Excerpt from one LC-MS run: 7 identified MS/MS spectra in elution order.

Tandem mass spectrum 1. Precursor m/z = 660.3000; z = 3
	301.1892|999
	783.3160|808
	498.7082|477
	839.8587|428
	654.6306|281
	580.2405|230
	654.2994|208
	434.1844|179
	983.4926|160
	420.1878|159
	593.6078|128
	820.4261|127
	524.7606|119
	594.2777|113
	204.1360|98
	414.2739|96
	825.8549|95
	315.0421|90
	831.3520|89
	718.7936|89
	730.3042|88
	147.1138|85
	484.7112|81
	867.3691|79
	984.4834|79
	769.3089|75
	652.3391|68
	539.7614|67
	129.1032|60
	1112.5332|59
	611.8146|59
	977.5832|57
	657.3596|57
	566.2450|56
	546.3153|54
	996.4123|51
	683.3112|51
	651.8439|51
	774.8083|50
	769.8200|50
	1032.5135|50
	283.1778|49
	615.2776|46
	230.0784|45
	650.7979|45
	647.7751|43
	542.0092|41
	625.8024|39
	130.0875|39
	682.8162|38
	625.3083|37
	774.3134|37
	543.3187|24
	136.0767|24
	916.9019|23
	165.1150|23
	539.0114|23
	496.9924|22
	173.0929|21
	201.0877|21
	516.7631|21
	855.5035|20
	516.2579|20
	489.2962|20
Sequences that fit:
- AEEREDHEYYNEIPGK, 99%
Modifications: none
Source protein: SHC-transforming protein 4 (SHC4, Q6S5L8)
Neutral mass: 1977.878 Da
What each peak is:
mz,ion
301.19,y3
783.32,b12²⁺
498.71,b8²⁺
839.86,b13²⁺
654.63,precursor-NH3³⁺
580.24,b9²⁺
654.30,precursor-H2O³⁺
434.18,b7²⁺
983.49,y8
593.61,y14³⁺
820.43,y7
204.14,y2
414.27,y4
831.35,b13-NH3²⁺
718.79,b11²⁺
730.30,b6
147.11,y1
867.37,b7
129.10,y1-H2O
1112.53,y9
657.36,y6
996.41,b8
774.81,b12-NH3²⁺
283.18,y3-H2O
615.28,b5
130.09,y1-NH3
682.82,y11²⁺
774.31,b12-H2O²⁺
543.32,y5
136.08,immonium Y
916.90,b15²⁺
173.09,a2
201.09,b2

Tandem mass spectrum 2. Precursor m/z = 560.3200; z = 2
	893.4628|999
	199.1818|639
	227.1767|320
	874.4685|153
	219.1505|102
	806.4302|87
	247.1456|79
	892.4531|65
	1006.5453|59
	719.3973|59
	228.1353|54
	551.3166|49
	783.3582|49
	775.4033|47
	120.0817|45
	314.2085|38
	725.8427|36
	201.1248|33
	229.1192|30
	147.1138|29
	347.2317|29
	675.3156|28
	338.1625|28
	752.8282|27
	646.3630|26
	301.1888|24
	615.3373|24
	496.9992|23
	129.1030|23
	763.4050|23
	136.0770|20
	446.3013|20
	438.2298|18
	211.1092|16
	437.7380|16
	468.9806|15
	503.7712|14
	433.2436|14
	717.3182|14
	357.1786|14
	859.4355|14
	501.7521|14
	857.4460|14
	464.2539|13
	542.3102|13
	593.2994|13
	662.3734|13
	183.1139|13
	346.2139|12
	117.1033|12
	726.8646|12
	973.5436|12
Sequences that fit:
- IISSGSEVSLK, 99%
Modifications: none
Source protein: SHC-transforming protein 4 (SHC4, Q6S5L8)
Neutral mass: 1118.625 Da
What each peak is:
mz,ion
893.46,y9
199.18,a2
227.18,b2
806.43,y8
1006.55,y10
719.40,y7
551.32,precursor-H2O²⁺
314.21,b3
201.12,int(IS)
229.12,int(EV)
147.11,y1
347.23,y3
129.10,y1-H2O
446.30,y4
438.23,y9-H2O²⁺
211.11,int(EV-H2O)
503.77,y10²⁺
662.37,y6
183.11,int(IS-H2O)

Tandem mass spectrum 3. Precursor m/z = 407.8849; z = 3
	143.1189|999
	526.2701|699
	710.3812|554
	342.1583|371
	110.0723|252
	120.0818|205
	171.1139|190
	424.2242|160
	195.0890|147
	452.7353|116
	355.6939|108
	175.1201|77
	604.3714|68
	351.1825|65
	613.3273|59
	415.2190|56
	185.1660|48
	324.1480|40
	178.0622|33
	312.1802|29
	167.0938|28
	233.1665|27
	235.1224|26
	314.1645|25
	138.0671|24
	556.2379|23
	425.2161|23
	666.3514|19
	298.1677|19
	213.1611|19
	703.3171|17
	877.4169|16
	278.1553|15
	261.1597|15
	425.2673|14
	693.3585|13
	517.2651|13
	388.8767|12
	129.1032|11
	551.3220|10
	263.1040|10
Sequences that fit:
- GLFGHPGMLHR, 99%
Modifications: none
Source protein: SHC-transforming protein 4 (SHC4, Q6S5L8)
Neutral mass: 1220.633 Da
What each peak is:
mz,ion
143.12,a2
526.27,y9²⁺
710.38,y6
342.16,int(FGH)
110.07,immonium H
120.08,immonium F
171.11,b2
424.22,y7²⁺
195.09,int(GH)
452.74,y8²⁺
355.69,y6²⁺
175.12,y1
351.18,y9³⁺
613.33,y5
312.18,y2
167.09,int(GH-CO)
233.17,int(LF-CO)
235.12,int(HP)
261.16,int(LF)
425.27,y3
693.36,y6-NH3
388.88,y10³⁺

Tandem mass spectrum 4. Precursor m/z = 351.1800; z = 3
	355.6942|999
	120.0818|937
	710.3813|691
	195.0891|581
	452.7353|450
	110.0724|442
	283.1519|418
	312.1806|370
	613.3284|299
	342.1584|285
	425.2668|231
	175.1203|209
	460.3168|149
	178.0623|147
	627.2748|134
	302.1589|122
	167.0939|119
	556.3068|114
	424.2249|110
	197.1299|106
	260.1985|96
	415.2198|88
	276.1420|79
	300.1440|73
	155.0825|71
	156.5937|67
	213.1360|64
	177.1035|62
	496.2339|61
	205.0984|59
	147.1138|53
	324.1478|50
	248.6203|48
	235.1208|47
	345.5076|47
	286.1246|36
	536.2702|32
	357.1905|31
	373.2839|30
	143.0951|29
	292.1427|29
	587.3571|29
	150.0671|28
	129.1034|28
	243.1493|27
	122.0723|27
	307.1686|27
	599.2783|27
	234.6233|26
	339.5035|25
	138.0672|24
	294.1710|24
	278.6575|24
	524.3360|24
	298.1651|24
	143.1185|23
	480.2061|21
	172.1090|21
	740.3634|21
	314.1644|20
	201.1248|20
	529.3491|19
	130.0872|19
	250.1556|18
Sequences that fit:
- FGHPGMLHR, 90%
Modifications: none
Source protein: SHC-transforming protein 4 (SHC4, Q6S5L8)
Neutral mass: 1050.518 Da
What each peak is:
mz,ion
355.69,y6²⁺
120.08,immonium F
710.38,y6
195.09,int(GH)
452.74,y8²⁺
110.07,immonium H
283.15,y7³⁺
312.18,y2
613.33,y5
342.16,b3
425.27,y3
175.12,y1
627.27,b6
302.16,y8³⁺
167.09,int(GH-CO)
556.31,y4
424.22,y7²⁺
155.08,int(PG)
156.59,y2²⁺
213.14,y3²⁺
177.10,a2
496.23,b5
205.10,b2
324.15,b3-H2O
248.62,b5²⁺
235.12,int(HP)
345.51,precursor-NH3³⁺
286.12,int(PGM)
536.27,int(PGMLH)
292.14,int(GHP)
307.17,y5²⁺
599.28,a6
294.17,y2-H2O
278.66,y4²⁺
740.36,b7
314.16,a3

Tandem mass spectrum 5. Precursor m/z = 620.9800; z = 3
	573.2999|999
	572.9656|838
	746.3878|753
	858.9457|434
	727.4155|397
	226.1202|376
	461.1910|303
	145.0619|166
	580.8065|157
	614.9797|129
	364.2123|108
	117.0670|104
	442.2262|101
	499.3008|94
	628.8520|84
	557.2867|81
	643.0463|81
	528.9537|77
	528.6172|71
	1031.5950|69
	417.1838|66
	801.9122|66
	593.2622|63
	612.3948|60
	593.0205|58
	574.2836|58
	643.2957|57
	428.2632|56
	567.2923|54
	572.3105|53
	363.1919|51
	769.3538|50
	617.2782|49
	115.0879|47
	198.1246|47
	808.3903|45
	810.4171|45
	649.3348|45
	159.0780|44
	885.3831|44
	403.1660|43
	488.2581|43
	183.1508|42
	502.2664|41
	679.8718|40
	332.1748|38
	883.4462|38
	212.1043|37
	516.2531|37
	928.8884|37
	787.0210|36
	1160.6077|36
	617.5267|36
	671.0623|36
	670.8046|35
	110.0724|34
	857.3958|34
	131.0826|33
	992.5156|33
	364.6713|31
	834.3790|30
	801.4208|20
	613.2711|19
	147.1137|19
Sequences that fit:
- GSPQPPHPALAPHLPTED, 90%
Modifications: none
Source protein: SHC-transforming protein 4 (SHC4, Q6S5L8)
Neutral mass: 1859.918 Da
What each peak is:
mz,ion
573.30,y16³⁺+i
572.97,y16³⁺
746.39,y14²⁺
858.95,y16²⁺
461.19,y4
145.06,b2
580.81,y11²⁺
614.98,precursor-H2O³⁺
117.07,a2
557.29,int(PQPPH)
801.91,y15-NH3²⁺
567.29,b12-NH3²⁺
808.39,y7
810.42,y15²⁺
649.33,y12²⁺
332.17,int(PPH)
1160.61,y11
110.07,immonium H
992.52,y9
801.42,y15-H2O²⁺

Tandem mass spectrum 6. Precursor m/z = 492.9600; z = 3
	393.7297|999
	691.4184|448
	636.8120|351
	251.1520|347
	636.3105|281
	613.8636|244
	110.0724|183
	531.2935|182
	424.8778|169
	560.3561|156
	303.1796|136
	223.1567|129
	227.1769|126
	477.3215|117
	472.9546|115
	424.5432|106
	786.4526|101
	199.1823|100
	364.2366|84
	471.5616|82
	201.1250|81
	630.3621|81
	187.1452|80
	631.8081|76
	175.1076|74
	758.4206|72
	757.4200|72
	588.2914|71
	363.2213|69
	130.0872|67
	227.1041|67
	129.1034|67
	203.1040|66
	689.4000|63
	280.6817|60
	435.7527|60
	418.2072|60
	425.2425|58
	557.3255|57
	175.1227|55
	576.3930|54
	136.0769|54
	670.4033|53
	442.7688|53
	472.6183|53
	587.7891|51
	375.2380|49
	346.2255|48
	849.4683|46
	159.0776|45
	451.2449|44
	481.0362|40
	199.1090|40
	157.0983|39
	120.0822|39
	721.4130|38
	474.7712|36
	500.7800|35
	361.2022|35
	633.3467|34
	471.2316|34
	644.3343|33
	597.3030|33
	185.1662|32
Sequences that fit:
- HLLLVDPEGKVRT, 99%
Modifications: none
Source protein: SHC-transforming protein 4 (SHC4, Q6S5L8)
Neutral mass: 1475.858 Da
What each peak is:
mz,ion
393.73,y7²⁺
691.42,b6
251.15,b2
613.86,y11²⁺
110.07,immonium H
560.36,y5
223.16,a2
227.18,int(LL)
477.32,b4
786.45,y7
199.18,int(LL-CO)
364.24,b3
227.10,int(PE)
689.40,y6
280.68,y5²⁺
425.24,int(LVDP)
557.33,y10²⁺
576.39,b5
670.40,y12²⁺
375.24,y3
346.23,b3-H2O
451.24,y8²⁺
199.11,int(PE-CO)
500.78,y9²⁺

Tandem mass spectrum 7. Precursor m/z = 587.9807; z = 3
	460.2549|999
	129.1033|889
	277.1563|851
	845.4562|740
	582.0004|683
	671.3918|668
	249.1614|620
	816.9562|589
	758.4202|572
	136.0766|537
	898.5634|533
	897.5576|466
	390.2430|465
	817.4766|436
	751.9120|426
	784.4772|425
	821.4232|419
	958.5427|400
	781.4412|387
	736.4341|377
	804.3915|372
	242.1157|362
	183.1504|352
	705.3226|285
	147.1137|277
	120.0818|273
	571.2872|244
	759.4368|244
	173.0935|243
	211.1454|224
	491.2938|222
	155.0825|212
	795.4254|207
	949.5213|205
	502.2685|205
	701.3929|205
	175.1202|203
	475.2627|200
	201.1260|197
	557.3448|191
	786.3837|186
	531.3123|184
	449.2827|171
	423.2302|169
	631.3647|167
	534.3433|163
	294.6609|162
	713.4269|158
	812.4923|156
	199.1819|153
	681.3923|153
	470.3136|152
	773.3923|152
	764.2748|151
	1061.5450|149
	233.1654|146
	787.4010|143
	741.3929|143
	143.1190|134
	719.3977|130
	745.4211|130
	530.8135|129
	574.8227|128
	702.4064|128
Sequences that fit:
- ATSPGQYVLSGLQGGQAK, 99%
Modifications: none
Source protein: SHC-transforming protein 4 (SHC4, Q6S5L8)
Neutral mass: 1760.920 Da
What each peak is:
mz,ion
460.25,y5
129.10,y1-H2O
845.46,y9
758.42,y8
136.08,immonium Y
751.91,y15²⁺
958.54,y10
804.39,b8
242.12,b3-H2O
705.32,b7
147.11,y1
571.29,y6-NH3
173.09,b2
155.08,b2-H2O
795.43,y16²⁺
701.39,y7
201.13,y2-NH3
786.38,b8-H2O
423.23,y9²⁺
294.66,y6²⁺
1061.55,b11
741.39,y8-NH3

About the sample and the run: Sample origin: Homo sapiens. Fragmentation type: HCD.